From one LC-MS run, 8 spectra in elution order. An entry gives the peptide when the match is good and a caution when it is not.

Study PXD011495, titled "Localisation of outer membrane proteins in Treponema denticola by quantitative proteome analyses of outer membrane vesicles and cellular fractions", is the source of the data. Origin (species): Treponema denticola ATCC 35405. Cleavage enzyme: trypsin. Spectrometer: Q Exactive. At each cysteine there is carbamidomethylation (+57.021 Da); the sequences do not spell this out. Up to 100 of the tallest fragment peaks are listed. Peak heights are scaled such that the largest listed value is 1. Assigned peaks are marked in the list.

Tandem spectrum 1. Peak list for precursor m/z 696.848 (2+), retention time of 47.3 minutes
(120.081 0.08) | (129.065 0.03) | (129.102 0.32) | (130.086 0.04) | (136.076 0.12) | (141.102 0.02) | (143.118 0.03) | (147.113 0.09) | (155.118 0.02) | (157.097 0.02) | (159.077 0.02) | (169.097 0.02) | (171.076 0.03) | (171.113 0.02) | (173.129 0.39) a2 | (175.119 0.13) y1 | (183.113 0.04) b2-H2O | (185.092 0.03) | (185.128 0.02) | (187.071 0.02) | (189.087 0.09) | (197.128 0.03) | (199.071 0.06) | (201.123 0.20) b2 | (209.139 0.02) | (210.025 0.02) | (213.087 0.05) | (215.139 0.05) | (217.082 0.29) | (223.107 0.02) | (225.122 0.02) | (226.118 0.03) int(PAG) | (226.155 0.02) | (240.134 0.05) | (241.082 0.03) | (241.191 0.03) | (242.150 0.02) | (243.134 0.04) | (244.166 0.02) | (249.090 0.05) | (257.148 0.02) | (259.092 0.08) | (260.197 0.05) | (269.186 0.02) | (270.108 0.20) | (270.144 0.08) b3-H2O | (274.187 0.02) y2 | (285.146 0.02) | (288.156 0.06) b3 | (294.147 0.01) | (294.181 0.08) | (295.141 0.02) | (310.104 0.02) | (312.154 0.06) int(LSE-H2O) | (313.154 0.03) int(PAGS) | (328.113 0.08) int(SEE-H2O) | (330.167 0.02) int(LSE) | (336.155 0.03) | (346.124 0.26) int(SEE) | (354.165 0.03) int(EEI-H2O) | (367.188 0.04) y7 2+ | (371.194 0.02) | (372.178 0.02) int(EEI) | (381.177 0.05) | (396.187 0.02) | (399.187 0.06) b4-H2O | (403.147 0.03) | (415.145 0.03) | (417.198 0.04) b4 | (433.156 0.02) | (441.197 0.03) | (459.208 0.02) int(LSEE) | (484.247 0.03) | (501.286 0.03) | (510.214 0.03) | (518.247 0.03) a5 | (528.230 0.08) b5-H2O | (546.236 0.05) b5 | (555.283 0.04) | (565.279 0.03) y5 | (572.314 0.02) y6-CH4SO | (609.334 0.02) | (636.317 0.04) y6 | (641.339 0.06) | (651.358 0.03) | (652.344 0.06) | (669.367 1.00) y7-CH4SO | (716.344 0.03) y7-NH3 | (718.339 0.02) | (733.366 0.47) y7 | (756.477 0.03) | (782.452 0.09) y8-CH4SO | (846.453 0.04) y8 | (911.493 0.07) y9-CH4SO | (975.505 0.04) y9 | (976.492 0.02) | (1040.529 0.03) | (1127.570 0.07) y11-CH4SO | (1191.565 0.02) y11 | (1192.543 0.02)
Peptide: SLSEEIPAGSM(ox)VR isolated at M+1
ID confidence: confident, 99%
Molecular formula: C57H98N16O22S
Calculated mass: 1390.6762 Da
Precursor neutral mass: 1391.681 Da (M+1 peak)

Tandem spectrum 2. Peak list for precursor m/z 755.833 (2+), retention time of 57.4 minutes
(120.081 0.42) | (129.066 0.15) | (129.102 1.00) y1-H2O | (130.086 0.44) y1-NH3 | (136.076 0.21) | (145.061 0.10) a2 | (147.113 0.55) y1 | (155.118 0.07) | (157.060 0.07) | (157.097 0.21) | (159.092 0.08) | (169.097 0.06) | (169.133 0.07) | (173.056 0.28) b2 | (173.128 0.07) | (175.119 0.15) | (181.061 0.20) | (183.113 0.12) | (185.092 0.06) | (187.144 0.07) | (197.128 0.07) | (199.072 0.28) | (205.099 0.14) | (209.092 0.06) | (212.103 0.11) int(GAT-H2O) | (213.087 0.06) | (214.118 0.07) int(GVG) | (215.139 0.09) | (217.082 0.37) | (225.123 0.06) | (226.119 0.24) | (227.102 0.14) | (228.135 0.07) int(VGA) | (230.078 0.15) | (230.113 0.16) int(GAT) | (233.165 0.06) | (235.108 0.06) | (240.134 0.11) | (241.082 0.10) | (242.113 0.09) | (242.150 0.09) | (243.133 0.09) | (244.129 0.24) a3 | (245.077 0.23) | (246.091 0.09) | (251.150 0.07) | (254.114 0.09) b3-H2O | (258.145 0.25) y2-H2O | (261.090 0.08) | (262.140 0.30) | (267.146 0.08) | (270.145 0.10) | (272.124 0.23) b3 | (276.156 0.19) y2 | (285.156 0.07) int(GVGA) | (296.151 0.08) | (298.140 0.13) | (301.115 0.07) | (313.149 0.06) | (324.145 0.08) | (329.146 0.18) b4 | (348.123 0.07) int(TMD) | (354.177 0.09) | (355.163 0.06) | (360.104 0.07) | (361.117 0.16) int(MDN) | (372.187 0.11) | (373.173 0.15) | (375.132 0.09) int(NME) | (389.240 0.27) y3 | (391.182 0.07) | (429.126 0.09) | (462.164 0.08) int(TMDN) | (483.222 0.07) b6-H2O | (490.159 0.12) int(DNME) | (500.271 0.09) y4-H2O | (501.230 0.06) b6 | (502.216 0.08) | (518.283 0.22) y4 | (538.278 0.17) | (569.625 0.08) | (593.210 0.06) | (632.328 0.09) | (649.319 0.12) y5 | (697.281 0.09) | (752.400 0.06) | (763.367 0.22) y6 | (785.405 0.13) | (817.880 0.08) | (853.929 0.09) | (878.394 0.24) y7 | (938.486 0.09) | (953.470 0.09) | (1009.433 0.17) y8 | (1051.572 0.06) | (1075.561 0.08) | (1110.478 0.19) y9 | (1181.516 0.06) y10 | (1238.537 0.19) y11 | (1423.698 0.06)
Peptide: DGVGATMDNMELEK isolated at M+1
ID confidence: confident, 99%
Molecular formula: C60H100N16O25S2
Calculated mass: 1508.6487 Da
Precursor neutral mass: 1509.651 Da (M+1 peak)

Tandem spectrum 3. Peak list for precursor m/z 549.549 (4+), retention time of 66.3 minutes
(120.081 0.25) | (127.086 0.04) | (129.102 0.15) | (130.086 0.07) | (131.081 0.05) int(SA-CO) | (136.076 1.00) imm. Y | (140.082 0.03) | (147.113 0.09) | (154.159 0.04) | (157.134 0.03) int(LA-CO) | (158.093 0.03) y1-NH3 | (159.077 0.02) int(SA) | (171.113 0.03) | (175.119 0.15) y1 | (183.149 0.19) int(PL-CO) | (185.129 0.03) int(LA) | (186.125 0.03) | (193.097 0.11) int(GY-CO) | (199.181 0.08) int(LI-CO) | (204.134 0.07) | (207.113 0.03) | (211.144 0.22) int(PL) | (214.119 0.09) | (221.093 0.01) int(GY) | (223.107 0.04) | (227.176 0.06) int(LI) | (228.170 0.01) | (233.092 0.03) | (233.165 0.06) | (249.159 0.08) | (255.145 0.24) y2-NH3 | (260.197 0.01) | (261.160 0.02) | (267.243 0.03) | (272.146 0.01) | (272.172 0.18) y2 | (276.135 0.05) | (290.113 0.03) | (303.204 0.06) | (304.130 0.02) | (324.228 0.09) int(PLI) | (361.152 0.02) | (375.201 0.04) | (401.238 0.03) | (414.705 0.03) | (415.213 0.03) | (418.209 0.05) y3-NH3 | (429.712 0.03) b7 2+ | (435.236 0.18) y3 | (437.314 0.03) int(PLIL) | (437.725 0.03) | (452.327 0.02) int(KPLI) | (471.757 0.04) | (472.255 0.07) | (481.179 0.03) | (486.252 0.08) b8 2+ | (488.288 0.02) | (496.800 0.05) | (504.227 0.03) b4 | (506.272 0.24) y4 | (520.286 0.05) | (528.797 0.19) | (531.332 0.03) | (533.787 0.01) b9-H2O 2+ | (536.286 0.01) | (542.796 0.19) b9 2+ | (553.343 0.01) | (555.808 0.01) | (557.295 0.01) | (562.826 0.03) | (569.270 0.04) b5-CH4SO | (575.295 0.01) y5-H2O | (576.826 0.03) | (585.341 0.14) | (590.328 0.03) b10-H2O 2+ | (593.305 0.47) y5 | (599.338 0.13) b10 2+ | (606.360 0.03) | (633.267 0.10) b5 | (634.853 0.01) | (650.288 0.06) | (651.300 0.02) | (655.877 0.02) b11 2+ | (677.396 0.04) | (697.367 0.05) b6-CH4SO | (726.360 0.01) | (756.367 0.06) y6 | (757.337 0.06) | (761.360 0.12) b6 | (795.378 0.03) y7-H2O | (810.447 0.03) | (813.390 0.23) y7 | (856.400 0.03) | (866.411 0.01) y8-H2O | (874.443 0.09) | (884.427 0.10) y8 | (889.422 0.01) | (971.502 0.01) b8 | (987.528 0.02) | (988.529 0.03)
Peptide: RAM(ox)EEKPLILLAGYSAYPR isolated at M+1
ID confidence: confident, 99%
Molecular formula: C99H160N26O28S
Calculated mass: 2193.1616 Da
Precursor neutral mass: 2194.167 Da (M+1 peak)

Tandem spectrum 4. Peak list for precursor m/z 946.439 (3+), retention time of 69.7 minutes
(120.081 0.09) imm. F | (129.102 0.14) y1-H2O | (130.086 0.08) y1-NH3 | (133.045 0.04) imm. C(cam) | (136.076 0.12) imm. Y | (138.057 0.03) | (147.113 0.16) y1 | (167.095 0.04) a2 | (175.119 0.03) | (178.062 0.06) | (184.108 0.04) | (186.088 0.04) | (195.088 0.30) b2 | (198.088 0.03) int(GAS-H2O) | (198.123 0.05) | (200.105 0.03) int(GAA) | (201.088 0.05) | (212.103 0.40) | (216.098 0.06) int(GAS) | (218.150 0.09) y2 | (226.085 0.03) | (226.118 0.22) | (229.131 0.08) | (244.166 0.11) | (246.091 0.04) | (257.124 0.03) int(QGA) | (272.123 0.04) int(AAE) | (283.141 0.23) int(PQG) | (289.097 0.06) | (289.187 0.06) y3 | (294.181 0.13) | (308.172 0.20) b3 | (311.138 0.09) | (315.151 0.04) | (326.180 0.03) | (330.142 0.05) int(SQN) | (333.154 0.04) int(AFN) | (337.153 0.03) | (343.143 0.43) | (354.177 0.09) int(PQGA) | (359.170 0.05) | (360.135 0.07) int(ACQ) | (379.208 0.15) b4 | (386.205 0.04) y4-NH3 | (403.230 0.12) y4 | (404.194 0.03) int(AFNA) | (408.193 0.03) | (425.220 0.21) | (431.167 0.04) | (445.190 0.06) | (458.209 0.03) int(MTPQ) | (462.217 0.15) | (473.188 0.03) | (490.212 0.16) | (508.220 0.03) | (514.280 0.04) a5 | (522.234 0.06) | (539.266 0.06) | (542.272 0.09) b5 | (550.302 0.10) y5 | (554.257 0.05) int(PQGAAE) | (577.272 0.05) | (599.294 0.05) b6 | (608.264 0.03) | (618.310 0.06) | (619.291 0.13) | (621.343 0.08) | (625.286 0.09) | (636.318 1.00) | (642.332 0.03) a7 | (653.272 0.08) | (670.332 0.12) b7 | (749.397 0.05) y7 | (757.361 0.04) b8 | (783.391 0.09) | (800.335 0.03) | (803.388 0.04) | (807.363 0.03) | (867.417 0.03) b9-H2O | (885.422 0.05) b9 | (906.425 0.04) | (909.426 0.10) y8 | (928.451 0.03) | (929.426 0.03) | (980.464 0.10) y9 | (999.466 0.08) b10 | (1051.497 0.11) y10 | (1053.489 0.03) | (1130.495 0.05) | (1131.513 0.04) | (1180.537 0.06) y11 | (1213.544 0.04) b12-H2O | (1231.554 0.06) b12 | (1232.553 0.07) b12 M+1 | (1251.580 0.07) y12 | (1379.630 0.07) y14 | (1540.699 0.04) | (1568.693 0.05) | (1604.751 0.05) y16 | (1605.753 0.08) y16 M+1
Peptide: GHIAYGASQNMTPQGAAEAACQAFNAAK isolated at M+2
ID confidence: confident, 99%
Molecular formula: C119H183N37O40S2
Calculated mass: 2834.2864 Da
Precursor neutral mass: 2836.295 Da (M+2 peak)

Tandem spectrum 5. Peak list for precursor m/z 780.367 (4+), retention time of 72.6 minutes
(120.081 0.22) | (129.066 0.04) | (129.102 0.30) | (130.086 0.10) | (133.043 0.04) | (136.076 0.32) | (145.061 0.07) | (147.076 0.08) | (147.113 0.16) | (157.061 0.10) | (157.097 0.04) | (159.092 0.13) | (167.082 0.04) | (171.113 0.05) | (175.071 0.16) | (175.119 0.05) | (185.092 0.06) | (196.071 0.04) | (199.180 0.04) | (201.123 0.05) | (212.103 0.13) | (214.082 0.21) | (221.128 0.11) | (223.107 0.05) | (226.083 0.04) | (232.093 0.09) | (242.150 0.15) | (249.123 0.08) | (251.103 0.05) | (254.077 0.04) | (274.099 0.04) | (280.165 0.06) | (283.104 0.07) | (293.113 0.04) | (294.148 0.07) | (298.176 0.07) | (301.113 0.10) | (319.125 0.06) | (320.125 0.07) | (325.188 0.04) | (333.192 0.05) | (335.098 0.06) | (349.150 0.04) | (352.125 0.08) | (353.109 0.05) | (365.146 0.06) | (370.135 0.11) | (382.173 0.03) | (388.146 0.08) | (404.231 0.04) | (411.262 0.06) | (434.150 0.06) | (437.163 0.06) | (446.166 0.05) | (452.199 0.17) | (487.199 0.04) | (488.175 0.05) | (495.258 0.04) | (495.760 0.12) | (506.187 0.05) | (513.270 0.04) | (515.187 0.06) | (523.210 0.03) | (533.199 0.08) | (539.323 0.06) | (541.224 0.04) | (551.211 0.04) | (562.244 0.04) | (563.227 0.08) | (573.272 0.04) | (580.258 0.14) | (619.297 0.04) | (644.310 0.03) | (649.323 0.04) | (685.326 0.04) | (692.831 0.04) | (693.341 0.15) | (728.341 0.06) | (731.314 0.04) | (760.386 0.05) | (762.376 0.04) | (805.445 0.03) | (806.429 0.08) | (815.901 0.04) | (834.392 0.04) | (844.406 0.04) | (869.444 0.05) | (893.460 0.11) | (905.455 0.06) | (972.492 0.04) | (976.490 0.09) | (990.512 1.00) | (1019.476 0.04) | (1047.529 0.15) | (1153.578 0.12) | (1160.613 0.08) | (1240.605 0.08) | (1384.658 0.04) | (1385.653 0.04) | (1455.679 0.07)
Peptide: unidentified
Precursor neutral mass: 3117.439 Da

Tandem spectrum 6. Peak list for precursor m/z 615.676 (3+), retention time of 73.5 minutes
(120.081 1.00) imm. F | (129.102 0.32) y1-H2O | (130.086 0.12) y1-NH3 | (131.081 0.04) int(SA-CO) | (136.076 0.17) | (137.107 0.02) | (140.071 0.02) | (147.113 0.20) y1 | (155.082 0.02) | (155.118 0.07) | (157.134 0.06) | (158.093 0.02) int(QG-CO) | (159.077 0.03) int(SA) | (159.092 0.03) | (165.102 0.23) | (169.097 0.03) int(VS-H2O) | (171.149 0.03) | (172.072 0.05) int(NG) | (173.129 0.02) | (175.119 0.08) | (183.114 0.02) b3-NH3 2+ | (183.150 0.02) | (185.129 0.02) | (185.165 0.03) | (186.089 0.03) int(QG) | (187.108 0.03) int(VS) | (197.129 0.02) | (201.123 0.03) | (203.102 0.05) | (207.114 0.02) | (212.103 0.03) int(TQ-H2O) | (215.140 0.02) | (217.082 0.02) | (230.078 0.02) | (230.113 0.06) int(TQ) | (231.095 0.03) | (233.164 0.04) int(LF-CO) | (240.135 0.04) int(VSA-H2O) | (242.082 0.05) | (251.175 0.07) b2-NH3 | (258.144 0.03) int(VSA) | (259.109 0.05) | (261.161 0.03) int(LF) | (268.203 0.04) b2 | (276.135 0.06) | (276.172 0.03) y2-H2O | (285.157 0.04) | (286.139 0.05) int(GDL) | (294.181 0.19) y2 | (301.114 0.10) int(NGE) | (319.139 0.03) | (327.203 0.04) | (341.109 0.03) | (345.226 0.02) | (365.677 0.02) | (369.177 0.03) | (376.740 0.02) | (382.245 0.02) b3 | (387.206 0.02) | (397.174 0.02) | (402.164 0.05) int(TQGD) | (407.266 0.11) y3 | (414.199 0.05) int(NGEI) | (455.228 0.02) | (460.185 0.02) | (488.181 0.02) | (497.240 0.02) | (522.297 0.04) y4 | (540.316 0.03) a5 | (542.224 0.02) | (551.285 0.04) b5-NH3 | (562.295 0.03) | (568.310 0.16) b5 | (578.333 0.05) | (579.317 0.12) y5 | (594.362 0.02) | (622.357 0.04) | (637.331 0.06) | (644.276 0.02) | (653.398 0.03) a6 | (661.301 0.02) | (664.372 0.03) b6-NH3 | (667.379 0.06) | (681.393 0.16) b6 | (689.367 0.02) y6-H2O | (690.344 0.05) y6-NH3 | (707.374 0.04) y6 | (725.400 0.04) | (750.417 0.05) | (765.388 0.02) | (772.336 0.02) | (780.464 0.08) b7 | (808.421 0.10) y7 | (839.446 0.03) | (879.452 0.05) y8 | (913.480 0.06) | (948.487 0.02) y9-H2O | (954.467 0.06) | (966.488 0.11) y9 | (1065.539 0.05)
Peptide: (+26)-IKNGEIVVSATQGDLFK
ID confidence: fairly confident, 90%
Calculated mass: 1844.0044 Da
Precursor neutral mass: 1844.006 Da

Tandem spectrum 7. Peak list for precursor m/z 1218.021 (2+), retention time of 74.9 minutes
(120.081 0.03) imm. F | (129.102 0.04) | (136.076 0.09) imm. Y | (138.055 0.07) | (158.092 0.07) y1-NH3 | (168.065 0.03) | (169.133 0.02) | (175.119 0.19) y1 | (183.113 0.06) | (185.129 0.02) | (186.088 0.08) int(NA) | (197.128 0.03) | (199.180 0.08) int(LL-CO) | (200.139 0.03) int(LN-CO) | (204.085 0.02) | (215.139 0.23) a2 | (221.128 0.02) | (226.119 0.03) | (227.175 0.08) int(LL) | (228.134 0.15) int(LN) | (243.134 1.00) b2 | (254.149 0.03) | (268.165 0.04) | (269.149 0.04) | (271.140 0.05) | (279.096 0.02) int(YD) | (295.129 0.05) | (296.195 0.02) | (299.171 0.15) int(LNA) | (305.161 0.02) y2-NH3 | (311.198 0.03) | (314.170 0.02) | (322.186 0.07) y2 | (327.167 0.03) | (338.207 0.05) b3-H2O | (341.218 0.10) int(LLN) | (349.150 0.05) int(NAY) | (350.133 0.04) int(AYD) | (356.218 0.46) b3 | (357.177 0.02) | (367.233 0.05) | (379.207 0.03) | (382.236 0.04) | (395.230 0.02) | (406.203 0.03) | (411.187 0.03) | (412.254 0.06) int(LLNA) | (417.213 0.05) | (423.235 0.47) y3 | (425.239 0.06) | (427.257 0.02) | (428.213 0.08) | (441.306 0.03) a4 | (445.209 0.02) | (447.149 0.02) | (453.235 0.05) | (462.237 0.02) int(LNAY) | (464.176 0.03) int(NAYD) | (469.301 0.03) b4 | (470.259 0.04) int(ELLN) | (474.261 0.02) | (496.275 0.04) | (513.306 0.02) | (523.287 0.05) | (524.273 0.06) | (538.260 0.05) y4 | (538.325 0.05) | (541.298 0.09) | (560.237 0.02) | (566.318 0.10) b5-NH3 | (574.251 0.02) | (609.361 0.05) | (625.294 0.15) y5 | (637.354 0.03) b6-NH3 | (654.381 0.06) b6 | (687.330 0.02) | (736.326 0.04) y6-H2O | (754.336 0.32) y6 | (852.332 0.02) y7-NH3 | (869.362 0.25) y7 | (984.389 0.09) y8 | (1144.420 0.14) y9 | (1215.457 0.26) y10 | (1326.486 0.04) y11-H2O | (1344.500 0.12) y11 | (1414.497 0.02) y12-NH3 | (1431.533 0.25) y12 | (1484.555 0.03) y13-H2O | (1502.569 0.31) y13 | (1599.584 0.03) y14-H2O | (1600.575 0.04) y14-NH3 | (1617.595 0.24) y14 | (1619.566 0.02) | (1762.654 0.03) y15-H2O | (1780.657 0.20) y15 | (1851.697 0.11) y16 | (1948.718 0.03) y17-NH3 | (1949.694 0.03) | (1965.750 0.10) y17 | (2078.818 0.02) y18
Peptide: IELLNAYDASEACDDESDTFR isolated at M+1
ID confidence: confident, 99%
Molecular formula: C101H152N26O42S
Calculated mass: 2433.0278 Da
Precursor neutral mass: 2434.027 Da (M+1 peak)

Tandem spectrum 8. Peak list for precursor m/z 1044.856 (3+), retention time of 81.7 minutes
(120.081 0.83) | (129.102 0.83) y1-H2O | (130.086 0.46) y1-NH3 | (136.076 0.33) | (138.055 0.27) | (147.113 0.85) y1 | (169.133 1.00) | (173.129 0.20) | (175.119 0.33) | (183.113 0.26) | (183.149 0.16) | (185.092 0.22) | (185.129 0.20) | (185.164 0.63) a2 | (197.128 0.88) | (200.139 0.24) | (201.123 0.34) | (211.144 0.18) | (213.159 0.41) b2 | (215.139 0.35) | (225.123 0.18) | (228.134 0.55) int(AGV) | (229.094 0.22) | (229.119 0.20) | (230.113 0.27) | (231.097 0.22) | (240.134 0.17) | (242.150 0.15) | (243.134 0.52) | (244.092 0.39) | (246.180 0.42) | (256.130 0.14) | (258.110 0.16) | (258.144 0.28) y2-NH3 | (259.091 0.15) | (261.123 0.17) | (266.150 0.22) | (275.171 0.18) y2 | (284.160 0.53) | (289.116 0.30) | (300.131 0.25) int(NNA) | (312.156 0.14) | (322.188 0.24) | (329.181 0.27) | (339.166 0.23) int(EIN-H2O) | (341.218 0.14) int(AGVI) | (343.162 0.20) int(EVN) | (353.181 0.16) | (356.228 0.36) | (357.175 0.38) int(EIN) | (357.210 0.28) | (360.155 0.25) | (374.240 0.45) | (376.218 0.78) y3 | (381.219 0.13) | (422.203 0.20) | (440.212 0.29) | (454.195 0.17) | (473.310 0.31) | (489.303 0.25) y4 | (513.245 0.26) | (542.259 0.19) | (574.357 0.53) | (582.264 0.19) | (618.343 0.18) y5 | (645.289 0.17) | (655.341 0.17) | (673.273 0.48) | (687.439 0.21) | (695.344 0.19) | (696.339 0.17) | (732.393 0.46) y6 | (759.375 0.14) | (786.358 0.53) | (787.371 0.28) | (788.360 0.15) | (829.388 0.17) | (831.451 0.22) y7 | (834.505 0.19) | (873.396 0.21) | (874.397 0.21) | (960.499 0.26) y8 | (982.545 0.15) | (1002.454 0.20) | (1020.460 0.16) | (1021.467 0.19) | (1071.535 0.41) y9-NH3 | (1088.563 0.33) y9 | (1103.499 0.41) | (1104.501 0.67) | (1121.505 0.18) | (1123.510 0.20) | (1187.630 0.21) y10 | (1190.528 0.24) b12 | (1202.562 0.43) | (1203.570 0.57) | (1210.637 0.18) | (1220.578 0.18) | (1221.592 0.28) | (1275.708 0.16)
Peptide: VITDGMNEMAAGVIEINNAVQEVNEITQK isolated at M+2
ID confidence: fairly confident, 85%
Molecular formula: C131H220N36O48S2
Calculated mass: 3129.5322 Da
Precursor neutral mass: 3131.546 Da (M+2 peak)